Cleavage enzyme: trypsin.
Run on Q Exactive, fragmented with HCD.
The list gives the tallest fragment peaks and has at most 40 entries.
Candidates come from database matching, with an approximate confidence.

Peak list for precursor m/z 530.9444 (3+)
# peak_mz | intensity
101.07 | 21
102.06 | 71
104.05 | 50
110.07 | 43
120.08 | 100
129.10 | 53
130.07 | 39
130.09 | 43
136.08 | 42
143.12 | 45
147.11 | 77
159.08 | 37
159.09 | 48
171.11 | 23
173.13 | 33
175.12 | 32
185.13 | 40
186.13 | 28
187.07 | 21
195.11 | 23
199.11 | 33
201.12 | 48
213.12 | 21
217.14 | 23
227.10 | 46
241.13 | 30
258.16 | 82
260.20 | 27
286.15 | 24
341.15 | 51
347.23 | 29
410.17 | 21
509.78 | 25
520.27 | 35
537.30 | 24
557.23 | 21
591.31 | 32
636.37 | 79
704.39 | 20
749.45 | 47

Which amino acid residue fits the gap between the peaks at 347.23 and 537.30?
Between the peaks lies a gap of 190.07, matching tryptophan (W) with oxidation to kynurenine, for which the residue mass is 190.07.

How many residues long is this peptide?
The peptide is 13 residues long.

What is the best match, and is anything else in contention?
WVPENSEIVW[+3.9949]SIK 90%

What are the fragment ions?
147.11 -> y1, 260.20 -> y2, 347.23 -> y3, 537.30 -> y4, 636.37 -> y5, 749.45 -> y6, 286.15 -> b2, 129.10 -> y1-H2O, 130.09 -> y1-NH3, 520.27 -> y4-NH3, 258.16 -> a2, 341.15 -> internal PEN, 102.06 -> imm(E), 159.09 -> imm(W)

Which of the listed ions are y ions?
y1, y2, y3, y4, y5 and y6.

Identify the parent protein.
AP-1 complex subunit mu-1 (AP1M1, Q9BXS5, Homo sapiens), residues 334 to 346 (not unique: other genes encoding it, 7).

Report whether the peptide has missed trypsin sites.
Zero missed sites.